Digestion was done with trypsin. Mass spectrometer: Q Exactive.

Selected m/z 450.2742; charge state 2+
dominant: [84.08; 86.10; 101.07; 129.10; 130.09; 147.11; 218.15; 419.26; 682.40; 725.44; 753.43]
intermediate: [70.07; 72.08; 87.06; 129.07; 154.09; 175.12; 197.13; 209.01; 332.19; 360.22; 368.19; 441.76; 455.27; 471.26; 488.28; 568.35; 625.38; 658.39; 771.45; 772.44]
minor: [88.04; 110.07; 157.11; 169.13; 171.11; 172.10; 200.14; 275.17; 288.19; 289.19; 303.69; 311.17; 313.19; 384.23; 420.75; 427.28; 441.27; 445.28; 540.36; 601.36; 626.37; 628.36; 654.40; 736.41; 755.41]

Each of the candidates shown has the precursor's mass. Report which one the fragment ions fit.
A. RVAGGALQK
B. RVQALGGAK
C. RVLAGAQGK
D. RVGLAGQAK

Final answer: B, RVQALGGAK. b and y ion matches: 7 for A, 12 for B, 4 for C and 5 for D.

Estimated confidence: confident, 99%
What each peak is: 129.10 y1-H2O; 147.11 y1; 130.09 y1-NH3; 84.08 K-NH3 immonium; 725.44 a8; 682.40 b7; 753.43 b8; 101.07 Q immonium; 218.15 y2; 86.10 L/I immonium; 441.76 precursor-NH3^2; 332.19 y4; 455.27 b4; 568.35 b5; 129.07 int. GA; 625.38 b6; 72.08 V immonium; 441.27 precursor-H2O^2; 540.36 a5; 445.28 y5; 313.19 b6^2; 275.17 y3; 171.11 int. LG; 427.28 a4; 200.14 y2-H2O; 384.23 b3; 736.41 b8-NH3